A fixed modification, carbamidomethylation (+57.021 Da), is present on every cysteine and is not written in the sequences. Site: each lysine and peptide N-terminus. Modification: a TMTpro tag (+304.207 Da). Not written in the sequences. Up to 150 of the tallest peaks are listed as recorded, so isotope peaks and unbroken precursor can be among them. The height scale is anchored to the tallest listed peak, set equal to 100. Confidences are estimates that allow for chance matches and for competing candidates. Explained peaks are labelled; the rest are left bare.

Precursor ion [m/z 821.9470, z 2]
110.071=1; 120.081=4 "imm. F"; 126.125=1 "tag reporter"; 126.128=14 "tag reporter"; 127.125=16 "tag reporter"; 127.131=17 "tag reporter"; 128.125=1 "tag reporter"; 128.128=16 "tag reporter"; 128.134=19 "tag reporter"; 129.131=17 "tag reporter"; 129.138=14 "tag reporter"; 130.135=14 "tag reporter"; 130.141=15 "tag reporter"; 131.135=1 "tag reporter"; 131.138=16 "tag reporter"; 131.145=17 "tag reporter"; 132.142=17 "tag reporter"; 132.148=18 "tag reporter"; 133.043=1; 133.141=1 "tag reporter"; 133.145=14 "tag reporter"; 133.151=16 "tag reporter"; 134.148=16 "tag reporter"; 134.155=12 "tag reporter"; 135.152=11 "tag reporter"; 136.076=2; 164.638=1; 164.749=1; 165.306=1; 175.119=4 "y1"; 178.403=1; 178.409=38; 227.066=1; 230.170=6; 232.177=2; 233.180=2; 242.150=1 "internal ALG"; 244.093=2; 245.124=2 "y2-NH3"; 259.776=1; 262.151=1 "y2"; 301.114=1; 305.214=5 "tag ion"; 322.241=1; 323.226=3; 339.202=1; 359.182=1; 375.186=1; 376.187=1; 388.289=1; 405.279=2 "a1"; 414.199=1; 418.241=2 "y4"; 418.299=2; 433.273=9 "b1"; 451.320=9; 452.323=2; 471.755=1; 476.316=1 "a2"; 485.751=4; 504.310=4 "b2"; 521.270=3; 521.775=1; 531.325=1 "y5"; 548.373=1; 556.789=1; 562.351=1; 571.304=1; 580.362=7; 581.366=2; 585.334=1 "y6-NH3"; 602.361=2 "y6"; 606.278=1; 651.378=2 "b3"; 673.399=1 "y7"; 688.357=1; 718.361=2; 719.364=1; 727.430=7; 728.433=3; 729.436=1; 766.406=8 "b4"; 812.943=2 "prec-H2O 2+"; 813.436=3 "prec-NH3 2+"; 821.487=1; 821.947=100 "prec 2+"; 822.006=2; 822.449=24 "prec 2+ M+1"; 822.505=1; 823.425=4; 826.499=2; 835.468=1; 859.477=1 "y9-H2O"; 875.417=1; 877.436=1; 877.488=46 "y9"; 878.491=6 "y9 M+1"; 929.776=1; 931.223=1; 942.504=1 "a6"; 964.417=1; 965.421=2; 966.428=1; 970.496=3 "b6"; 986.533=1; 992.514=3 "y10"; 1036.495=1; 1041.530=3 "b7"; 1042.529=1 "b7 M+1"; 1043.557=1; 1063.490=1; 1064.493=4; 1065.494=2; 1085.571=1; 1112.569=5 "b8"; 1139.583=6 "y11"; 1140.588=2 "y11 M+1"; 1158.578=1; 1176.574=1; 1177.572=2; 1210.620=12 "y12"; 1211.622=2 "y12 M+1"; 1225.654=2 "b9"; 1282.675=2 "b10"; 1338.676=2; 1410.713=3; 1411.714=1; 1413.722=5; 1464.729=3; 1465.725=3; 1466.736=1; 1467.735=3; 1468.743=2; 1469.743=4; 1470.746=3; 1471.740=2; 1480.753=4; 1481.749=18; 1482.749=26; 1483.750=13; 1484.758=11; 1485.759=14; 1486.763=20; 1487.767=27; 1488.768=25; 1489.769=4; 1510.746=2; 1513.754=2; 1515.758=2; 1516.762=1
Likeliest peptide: QAFDGFAALGVSR
Estimated probability: 99%
Modified residues: only the fixed ones
Formula: C68[13C]7H116N18[15N]2O21
Mass error: -0.3 ppm
Explained intensity: 61%
Cleavages seen: 11 of 12
Protein's organism: Homo sapiens
Precursor neutral mass: 1641.879 Da

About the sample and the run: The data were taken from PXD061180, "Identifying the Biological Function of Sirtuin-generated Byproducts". The sample material stems from Homo sapiens. Sample conditions: strain: HCT116; material: cell lysate; extract: soluble fraction after 48-58 °C heat gradient; multiplexed treatments: water control, O-acetyl-ADP-ribose, ADP-ribose, nicotinamide, NAD, AMP (1 mM each). The protease used was trypsin. Peptides were fragmented with HCD and the spectra were recorded on Orbitrap Fusion Lumos.